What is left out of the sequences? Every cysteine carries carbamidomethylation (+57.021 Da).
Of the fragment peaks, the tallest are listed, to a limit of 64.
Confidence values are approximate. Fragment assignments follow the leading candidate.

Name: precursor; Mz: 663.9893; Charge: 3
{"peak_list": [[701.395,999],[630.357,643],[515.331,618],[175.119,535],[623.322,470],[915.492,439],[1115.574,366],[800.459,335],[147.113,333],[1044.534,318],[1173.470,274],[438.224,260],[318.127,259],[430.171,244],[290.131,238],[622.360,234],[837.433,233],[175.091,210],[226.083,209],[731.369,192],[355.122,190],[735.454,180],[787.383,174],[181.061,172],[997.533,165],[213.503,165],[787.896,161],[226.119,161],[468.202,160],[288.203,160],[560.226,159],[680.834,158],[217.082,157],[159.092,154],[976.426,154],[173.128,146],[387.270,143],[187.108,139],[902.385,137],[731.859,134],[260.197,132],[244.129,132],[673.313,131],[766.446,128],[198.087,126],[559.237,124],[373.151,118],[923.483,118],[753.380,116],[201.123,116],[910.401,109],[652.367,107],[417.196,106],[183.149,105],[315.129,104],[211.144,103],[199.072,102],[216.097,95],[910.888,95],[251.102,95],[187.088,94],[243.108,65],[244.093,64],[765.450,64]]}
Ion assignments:
m/z 175.119: y1
m/z 288.203: y2
m/z 387.270: y3
m/z 515.331: y4
m/z 630.357: y5
m/z 701.395: y6
m/z 800.459: y7
m/z 915.492: y8
m/z 1044.534: y9
m/z 1115.574: y10
m/z 243.108: b2
m/z 226.083: b2-NH3
m/z 355.122: b3-NH3
m/z 1173.470: b10-NH3
m/z 216.097: internal NE-CO
m/z 244.093: internal NE
m/z 244.129: internal DK
m/z 315.129: internal ADQ
Match: QNELM[+15.9949]DKAEDVADQVLR 0.99
Mods: oxidation on M5
Precursor error: -0.6 ppm
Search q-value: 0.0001
Order not fixed by the main ion series: Q1-N2, E3-K7

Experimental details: The sample is from Dreissena polymorpha. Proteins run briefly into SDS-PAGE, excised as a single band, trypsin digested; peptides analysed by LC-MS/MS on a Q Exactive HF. Digestion was done with trypsin.